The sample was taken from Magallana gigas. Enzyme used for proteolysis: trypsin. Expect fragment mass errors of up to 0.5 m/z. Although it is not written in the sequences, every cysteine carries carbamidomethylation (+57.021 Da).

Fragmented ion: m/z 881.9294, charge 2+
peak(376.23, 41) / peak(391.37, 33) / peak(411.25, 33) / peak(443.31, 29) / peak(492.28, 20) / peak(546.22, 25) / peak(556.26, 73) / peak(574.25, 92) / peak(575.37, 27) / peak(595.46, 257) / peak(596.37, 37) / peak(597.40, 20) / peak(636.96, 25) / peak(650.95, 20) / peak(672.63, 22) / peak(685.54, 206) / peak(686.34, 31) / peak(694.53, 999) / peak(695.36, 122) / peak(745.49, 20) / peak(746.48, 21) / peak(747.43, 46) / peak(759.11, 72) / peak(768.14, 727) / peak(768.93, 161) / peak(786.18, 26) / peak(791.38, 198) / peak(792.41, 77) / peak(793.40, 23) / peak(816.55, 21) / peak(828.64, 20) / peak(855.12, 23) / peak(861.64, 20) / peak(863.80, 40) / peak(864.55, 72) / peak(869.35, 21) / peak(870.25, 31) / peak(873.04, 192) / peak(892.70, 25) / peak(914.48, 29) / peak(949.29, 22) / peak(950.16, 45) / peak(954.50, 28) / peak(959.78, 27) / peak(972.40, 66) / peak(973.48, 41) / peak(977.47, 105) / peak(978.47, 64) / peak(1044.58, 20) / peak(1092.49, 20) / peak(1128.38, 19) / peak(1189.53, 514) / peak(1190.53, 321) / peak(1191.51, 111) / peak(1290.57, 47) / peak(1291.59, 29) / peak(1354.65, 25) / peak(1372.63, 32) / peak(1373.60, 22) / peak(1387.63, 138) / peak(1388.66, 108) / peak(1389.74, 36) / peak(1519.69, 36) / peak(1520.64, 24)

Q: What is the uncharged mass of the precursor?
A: In daltons, 1761.844, from (m/z − 1.00728) × 2.

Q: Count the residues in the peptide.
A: Residue count: 15.

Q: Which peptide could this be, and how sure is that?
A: LDFPTPDWPMATFPK
Confidence: secure, 99%

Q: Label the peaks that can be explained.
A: 376.23: b3 | 492.28: y4 | 556.26: b5-H2O | 574.25: b5 | 575.37: b5 isotope | 595.46: y10²⁺ | 685.54: y12-H2O²⁺ | 694.53: y12²⁺ | 768.14: y13²⁺ | 791.38: y7 | 792.41: y7 isotope | 873.04: precursor-H2O²⁺ | 954.50: b8-H2O | 972.40: b8 | 973.48: b8 isotope | 977.47: y8 | 978.47: y8 isotope | 1092.49: y9 | 1189.53: y10 | 1190.53: y10 isotope | 1290.57: y11 | 1291.59: y11 isotope | 1354.65: b12-H2O | 1372.63: b12 | 1373.60: b12 isotope | 1387.63: y12 | 1388.66: y12 isotope | 1519.69: b13 | 1520.64: b13 isotope

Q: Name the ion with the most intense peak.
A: The ion at m/z 694.53 is y12²⁺, corresponding to the last 12 residues (PTPDWPMATFPK), charge 2+.